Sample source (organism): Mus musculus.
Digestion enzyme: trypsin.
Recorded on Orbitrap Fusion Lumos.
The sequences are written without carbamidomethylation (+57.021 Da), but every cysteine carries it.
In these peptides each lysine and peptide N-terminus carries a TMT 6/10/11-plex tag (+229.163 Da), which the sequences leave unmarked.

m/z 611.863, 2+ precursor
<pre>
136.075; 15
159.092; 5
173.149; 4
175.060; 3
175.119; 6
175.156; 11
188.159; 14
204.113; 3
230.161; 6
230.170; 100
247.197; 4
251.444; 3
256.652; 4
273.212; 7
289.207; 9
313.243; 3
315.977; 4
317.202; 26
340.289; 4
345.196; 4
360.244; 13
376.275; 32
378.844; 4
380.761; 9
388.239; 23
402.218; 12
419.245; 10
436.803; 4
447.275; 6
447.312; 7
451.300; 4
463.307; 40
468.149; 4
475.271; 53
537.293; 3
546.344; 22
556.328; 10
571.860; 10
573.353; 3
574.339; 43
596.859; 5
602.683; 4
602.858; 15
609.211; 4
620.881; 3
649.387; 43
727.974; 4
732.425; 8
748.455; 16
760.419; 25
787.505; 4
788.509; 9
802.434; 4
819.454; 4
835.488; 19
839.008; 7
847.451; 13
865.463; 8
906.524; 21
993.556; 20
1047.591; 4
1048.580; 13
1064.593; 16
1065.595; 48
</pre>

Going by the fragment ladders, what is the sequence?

The precursor ion at m/z 611.863 carries charge 2+, so its neutral mass is 1221.711 Da.

y ions: C-terminus first, starting mass water plus a proton (19.018):
y1 376.275: +357.257 = K(+229.16)
y2 463.307: +87.032 = S
y3 649.387: +186.080 = W
y4 748.455: +99.068 = V
y5 835.488: +87.033 = S
y6 906.524: +71.036 = A
How far from the last y ion to MH+? 316.19 = S with the terminal +229.16

b ladder from the N-terminus, baseline proton = 1.007:
b1 317.202: +316.195 = S with the terminal +229.16
b2 388.239: +71.037 = A
b3 475.271: +87.032 = S
b4 574.339: +99.068 = V
b5 760.419: +186.080 = W
b6 847.451: +87.032 = S
MH+ - H2O - last b ion: 357.26 = K(+229.16)

The peptide matched here is SASVWSK; its mass is calculated as 1221.712 Da.

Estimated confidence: 99%
Fragment matches: tag ion at 230.170, b3 at 475.271, y3 at 649.387, b4 at 574.339, y2 at 463.307, y1 at 376.275, b1 at 317.202, b5 at 760.419, b2 at 388.239, a4 at 546.344, y6 at 906.524, y5 at 835.488, y4 at 748.455, p-H2O 2+ at 602.858, b6 at 847.451, a2 at 360.244, b4-H2O at 556.328, a1 at 289.207, a5 at 732.425, a3 at 447.275, imm(W) at 159.092, a6 at 819.454